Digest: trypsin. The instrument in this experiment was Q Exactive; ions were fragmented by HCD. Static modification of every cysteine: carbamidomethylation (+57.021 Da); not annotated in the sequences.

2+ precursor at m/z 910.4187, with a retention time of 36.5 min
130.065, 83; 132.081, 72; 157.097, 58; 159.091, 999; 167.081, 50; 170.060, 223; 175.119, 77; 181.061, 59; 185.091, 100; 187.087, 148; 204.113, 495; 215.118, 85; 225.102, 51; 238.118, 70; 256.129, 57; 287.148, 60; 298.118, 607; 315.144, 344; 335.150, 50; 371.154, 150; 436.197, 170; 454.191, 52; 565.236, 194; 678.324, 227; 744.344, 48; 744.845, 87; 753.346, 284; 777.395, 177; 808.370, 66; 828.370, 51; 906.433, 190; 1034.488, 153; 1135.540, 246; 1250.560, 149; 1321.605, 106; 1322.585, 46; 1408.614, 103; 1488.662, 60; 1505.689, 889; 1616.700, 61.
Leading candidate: WQPSADTQEVLETCR
Confidence: 0.99
PTMs: only the fixed ones
Theoretical neutral mass: 1818.8207 Da
Explained intensity: 78%
Backbone bonds with an ion: 12 of 14
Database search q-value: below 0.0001
Order not shown by the fragments: W1-Q2, P3-S4
Peak assignments:
175.12	y1
335.15	y2
436.20	y3
565.24	y4
678.32	y5
777.40	y6
906.43	y7
1034.49	y8
1135.54	y9
1250.56	y10
1321.61	y11
1505.69	y13
753.35	y13²⁺
315.14	b2
1488.66	y13-NH3
744.34	y13-H2O²⁺
808.37	y14-H2O²⁺
298.12	b2-NH3
287.15	a2
157.10	PS-CO internal
167.08	PS-H2O internal
185.09	PS internal
238.12	PSA-H2O internal
256.13	PSA internal
371.15	PSAD internal
159.09	immonium W